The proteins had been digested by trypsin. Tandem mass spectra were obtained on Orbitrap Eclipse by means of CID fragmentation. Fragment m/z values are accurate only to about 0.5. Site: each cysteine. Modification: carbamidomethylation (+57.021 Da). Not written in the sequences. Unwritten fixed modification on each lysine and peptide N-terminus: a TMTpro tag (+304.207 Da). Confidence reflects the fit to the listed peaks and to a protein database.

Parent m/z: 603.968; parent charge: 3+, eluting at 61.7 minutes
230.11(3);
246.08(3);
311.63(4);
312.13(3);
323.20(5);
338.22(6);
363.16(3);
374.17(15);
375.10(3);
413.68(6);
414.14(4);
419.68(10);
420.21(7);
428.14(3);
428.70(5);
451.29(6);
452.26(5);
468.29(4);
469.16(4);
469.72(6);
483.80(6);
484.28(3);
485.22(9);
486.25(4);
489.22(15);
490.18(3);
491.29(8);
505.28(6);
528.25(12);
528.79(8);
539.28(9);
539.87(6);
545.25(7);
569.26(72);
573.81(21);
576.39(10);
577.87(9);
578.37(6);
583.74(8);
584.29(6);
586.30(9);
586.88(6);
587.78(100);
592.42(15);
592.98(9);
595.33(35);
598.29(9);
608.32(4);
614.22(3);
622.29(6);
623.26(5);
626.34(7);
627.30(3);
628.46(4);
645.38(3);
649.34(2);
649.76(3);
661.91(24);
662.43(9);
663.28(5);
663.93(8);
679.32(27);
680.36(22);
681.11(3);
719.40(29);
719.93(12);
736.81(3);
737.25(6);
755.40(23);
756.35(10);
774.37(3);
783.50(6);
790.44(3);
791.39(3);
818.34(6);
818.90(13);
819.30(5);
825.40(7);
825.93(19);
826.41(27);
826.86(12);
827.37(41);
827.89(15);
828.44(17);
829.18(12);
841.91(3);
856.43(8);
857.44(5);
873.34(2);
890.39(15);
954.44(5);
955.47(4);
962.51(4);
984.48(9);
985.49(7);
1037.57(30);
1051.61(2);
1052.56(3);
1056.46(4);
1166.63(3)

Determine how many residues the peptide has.
It has 12 residues.

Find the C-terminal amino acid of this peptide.
That is arginine (R).

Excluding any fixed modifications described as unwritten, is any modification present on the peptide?
No reportable modification.

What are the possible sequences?
YASETQFGHFYR (confidence 0.99)

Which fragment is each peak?
338.22 -> y(2); 413.68 -> y(6)++; 468.29 -> b(1); 485.22 -> y(3); 486.25 -> y(3) 13C; 528.25 -> y(8)++; 539.28 -> b(2); 592.98 -> y(9)++; 608.32 -> b(3)-H2O; 622.29 -> y(4); 626.34 -> b(3); 679.32 -> y(5); 755.40 -> b(4); 756.35 -> b(4) 13C; 826.41 -> y(6); 856.43 -> b(5); 857.44 -> b(5) 13C; 954.44 -> y(7); 984.48 -> b(6); 985.49 -> b(6) 13C